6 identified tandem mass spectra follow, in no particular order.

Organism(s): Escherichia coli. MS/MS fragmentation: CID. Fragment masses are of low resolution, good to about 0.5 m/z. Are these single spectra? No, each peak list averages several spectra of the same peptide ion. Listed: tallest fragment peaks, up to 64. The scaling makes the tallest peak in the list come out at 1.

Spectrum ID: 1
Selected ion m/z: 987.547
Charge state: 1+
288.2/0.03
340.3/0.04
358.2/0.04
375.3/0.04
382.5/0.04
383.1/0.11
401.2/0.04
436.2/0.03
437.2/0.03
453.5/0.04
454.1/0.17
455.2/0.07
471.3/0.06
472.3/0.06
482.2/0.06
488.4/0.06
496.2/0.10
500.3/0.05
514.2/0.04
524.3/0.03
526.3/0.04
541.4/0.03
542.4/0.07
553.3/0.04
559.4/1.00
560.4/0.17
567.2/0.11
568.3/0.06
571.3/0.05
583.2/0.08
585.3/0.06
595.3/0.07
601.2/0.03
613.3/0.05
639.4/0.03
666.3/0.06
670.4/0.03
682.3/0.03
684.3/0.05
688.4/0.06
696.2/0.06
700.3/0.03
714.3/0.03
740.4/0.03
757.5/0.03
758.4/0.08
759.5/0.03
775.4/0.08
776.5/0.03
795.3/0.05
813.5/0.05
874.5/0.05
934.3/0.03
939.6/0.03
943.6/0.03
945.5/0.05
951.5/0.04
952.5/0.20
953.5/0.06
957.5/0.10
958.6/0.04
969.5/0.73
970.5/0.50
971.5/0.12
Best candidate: LVSEALAER
Confidence in the match: 99%
Lower-ranked matches: none close
Modified residues: none
Stretches of unproven order: L1-V2, S3-E4, A5-R9
Peaks accounted for: 559.4 y5, 560.4 y5 M+1, 775.4 y7, 776.5 y7 M+1, 969.5 prec-18

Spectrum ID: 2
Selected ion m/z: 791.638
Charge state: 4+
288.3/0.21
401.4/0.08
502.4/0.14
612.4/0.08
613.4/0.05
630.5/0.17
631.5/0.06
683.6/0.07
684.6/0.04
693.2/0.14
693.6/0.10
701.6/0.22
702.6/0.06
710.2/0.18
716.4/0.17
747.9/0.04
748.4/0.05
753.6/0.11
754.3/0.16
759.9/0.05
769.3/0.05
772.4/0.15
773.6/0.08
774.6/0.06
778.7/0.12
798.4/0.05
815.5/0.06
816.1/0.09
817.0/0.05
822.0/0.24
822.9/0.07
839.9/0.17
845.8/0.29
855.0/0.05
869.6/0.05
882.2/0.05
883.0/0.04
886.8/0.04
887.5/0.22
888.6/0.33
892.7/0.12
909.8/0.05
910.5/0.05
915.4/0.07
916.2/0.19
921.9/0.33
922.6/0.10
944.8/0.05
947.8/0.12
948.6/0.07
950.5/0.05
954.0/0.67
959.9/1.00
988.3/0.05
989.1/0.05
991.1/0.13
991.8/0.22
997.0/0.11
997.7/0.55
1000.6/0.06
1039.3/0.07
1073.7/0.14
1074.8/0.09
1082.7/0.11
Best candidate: GRFDM(ox)IISNPPFHDGM(ox)QTSLDAAQTLIR
Confidence in the match: 90%
Lower-ranked matches: none close
Modified residues: oxidation on M5 and oxidation on M16
Stretches of unproven order: G1-T18, I27-R28
Peaks accounted for: 288.3 y2, 401.4 y3, 502.4 y4, 612.4 y5-18, 630.5 y5, 631.5 y5 M+1, 693.2 b18^3+, 701.6 y6, 702.6 y6 M+1, 772.4 y7, 773.6 y7 M+1, 822.0 b22^3+, 845.8 b23^3+, 869.6 y8-18, 887.5 y8, 921.9 b25^3+, 959.9 b26^3+, 1000.6 y9, 1039.3 b18^2+, 1073.7 b19-18^2+, 1082.7 b19^2+

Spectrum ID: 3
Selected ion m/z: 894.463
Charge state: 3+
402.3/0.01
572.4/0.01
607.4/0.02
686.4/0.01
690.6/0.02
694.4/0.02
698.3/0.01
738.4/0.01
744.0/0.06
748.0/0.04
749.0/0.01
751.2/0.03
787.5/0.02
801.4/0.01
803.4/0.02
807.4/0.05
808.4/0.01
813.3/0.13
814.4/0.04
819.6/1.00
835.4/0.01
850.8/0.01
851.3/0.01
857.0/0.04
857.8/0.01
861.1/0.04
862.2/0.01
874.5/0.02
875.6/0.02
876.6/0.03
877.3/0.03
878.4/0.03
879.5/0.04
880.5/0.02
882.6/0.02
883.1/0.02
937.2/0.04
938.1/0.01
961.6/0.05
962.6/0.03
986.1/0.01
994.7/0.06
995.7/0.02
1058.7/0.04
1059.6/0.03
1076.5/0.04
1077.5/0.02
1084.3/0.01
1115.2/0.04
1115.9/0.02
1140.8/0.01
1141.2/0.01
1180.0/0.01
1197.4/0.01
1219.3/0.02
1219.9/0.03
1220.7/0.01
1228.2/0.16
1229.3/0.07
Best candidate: ILPELKDDKEISSHDSSTNGLINR
Confidence in the match: 99%
Lower-ranked matches: none close
Modified residues: none
Stretches of unproven order: P3-E4, L5-K6, K9-E10, I11-H14, S16-R24
Peaks accounted for: 751.2 y14^2+, 813.3 y22-18^3+, 861.1 b15^2+, 879.5 y16^2+, 937.2 y17^2+, 961.6 y9, 962.6 y9 M+1, 994.7 y18^2+, 1076.5 y10, 1077.5 y10 M+1, 1115.2 y20^2+, 1228.2 y22^2+

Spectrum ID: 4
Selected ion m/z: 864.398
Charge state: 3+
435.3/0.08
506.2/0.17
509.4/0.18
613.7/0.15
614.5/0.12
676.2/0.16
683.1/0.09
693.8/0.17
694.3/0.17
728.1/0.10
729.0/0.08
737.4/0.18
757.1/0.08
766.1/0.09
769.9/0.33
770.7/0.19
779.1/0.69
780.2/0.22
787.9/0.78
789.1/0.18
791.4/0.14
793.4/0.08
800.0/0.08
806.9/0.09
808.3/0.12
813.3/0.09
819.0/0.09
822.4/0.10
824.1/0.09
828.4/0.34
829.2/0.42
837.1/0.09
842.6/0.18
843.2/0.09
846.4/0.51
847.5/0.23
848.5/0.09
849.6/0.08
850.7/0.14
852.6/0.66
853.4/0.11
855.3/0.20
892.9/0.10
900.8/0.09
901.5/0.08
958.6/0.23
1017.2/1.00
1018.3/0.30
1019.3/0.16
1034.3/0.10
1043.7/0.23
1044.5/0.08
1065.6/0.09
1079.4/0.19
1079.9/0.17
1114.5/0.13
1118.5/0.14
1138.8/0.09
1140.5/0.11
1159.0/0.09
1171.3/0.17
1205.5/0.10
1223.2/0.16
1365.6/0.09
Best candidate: IHHHGLLAMTDC(cam)STPEDGLAC(cam)QK
Confidence in the match: 99%
Lower-ranked matches: none close
Modified residues: carbamidomethylation on C12 and carbamidomethylation on C21
Stretches of unproven order: I1-H2, H3-L7, A8-D11, P15-E16, G18-L19
Peaks accounted for: 435.3 y3, 506.2 y4, 509.4 y9^2+, 613.7 b11^2+, 676.2 y6, 693.8 b12^2+, 737.4 b13^2+, 779.1 b14-18^2+, 787.9 b14^2+, 791.4 y7 or y14^2+, 808.3 b7, 900.8 b16^2+, 958.6 b17^2+, 1017.2 y9, 1018.3 y9 M+1, 1043.7 b19^2+, 1118.5 y10, 1159.0 b21^2+, 1171.3 y21^2+, 1205.5 y11, 1223.2 b22^2+, 1365.6 y12

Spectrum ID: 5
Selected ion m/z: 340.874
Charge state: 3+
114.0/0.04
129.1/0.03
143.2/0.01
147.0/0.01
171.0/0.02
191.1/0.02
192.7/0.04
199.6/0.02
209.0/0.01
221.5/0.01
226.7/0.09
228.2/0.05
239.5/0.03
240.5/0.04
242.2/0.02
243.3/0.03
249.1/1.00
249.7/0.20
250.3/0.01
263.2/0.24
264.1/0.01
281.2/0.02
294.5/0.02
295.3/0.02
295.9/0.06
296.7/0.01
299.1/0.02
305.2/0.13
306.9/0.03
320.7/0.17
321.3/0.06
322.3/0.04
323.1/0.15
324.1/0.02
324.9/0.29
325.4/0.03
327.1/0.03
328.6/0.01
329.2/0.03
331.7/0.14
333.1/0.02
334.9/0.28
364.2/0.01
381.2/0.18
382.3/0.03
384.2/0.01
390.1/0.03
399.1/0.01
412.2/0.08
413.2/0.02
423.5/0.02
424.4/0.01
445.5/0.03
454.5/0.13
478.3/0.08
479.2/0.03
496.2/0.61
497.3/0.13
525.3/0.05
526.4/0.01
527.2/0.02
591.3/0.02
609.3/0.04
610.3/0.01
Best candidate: LKGILDSFK
Confidence in the match: 99%
Lower-ranked matches: none close
Modified residues: none
Stretches of unproven order: K2-I4, S7-K9
Peaks accounted for: 129.1 y1-18, 191.1 y3^2+, 249.1 y4^2+, 263.2 b5^2+, 281.2 b3-18, 305.2 y5^2+, 320.7 b6^2+, 334.9 prec-18^3+, 381.2 y3, 382.3 y3 M+1, 412.2 b4, 413.2 b4 M+1, 454.5 y8^2+, 496.2 y4, 497.3 y4 M+1, 525.3 b5, 526.4 b5 M+1, 609.3 y5, 610.3 y5 M+1

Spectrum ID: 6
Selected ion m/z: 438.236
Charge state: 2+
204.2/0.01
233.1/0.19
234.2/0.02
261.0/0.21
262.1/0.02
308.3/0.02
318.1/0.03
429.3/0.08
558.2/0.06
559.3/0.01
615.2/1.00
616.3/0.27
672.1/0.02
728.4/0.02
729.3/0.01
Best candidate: M(ox)IGPTGVGK
Confidence in the match: 99%
Lower-ranked matches: none close
Modified residues: oxidation on M1
Stretches of unproven order: P4-G8
Peaks accounted for: 233.1 a2, 261.0 b2, 318.1 b3, 429.3 prec-18^2+, 558.2 y6, 559.3 y6 M+1, 615.2 y7, 616.3 y7 M+1, 728.4 y8, 729.3 b8